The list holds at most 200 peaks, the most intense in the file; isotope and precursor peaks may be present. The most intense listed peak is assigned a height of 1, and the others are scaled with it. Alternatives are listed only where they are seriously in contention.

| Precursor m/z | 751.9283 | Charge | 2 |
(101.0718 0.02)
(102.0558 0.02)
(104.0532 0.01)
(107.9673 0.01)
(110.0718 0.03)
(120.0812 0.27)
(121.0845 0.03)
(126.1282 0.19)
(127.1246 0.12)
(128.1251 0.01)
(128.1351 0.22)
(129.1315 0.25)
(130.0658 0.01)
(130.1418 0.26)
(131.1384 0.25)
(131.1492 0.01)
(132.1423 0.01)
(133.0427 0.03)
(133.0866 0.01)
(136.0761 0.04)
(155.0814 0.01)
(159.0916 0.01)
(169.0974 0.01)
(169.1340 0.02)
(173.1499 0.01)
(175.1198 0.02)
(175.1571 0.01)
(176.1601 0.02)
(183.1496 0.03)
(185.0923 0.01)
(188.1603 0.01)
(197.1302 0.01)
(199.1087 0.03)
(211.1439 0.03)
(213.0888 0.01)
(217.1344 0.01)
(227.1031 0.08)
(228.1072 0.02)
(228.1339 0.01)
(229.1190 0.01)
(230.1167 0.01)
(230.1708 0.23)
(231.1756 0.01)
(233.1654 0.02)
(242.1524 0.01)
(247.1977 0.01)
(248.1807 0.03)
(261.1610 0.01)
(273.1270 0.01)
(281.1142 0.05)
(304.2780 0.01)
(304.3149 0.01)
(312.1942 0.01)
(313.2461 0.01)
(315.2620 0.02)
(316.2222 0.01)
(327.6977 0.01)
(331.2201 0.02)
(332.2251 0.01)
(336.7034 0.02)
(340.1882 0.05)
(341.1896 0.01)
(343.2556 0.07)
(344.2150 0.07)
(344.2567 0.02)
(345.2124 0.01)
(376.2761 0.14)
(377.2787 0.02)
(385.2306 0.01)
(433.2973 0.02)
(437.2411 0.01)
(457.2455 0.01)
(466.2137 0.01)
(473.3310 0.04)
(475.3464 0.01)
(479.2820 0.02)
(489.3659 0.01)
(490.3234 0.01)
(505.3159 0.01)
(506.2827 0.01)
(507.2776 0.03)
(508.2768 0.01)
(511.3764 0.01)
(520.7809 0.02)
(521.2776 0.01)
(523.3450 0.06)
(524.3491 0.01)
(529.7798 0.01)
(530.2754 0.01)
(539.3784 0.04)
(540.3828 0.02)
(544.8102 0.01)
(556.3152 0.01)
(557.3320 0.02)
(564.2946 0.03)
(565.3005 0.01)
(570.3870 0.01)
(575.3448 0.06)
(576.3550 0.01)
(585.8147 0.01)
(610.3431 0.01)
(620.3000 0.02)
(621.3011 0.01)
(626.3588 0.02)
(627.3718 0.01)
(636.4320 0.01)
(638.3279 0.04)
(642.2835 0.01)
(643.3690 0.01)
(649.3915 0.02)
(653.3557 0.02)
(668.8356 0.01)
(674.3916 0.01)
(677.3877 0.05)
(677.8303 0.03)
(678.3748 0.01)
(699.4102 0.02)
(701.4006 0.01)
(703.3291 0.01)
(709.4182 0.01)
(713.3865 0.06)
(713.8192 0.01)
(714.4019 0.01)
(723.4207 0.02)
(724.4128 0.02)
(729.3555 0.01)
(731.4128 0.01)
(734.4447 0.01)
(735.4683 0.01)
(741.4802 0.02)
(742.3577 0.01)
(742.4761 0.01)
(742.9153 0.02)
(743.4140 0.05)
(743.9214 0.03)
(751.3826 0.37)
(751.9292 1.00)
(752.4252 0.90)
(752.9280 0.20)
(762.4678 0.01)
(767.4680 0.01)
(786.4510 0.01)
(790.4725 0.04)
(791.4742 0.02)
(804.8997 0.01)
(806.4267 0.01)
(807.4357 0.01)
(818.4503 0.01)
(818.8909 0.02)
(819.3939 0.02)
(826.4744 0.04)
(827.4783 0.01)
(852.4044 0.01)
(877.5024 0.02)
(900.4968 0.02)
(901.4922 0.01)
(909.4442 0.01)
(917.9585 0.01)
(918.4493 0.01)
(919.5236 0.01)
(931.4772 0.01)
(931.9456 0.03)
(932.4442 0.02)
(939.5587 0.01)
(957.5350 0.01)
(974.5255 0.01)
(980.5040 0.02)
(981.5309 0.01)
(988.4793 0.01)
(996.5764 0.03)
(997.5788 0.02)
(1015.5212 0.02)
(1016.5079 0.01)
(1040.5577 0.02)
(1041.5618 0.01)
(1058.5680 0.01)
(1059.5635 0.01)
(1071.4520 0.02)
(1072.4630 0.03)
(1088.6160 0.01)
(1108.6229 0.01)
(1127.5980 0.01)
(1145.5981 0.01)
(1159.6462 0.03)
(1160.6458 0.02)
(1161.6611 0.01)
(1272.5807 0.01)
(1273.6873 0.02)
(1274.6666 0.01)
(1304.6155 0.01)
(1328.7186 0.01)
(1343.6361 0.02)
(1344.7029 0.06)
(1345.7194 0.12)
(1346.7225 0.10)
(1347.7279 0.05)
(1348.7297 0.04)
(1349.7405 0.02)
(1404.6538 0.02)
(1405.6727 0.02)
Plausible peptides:
1) (tmt)-NYGLLSCFK(tmt) [99%]
Mods: a TMT 6/10/11-plex tag on the N-terminus and a TMT 6/10/11-plex tag on K9
Theoretical neutral mass: 1501.8369 Da
Precursor mass error: +3.4 ppm
Share of listed intensity explained: 62%
Bond coverage: 8 of 8
Protein: Somatotropin (Gh1, P01244)
Organism: Rattus norvegicus
Measured neutral mass: 1501.842 Da
Residues whose order the peaks leave open: none
Interpreted peaks: 120.0812 [F immonium], 121.0845 [F immonium isotope], 126.1282 [tag reporter], 127.1246 [tag reporter], 128.1251 [tag reporter], 128.1351 [tag reporter], 129.1315 [tag reporter], 130.1418 [tag reporter], 131.1384 [tag reporter], 131.1492 [tag reporter], 132.1423 [tag reporter isotope], 136.0761 [Y immonium], 230.1708 [tag ion], 231.1756 [tag ion isotope], 316.2222 [a1], 344.2150 [b1], 376.2761 [y1], 377.2787 [y1 isotope], 479.2820 [a2], 507.2776 [b2], 508.2768 [b2 isotope], 523.3450 [y2], 524.3491 [y2 isotope], 564.2946 [b3], 565.3005 [b3 isotope], 626.3588 [y3], 649.3915 [a4], 677.3877 [b4], 713.3865 [y4], 742.9153 [prec-H2O++], 743.4140 [prec-NH3++], 743.9214 [prec-NH3++ isotope], 751.9292 [prec++], 752.4252 [prec++ isotope], 752.9280 [prec++ 2nd isotope], 790.4725 [b5], 791.4742 [b5 isotope], 826.4744 [y5], 827.4783 [y5 isotope], 877.5024 [b6], 939.5587 [y6], 980.5040 [b7], 996.5764 [y7], 997.5788 [y7 isotope], 1127.5980 [b8], 1159.6462 [y8], 1160.6458 [y8 isotope]

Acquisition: Sample source (organism): Rattus norvegicus. Experimental condition: material: adenohypophysis; multiplexed conditions: negative control and GnRH (gonadorelin) treated. Protease for the digest: trypsin. Mass spectrometer: Q Exactive HF. Fragmentation method: HCD.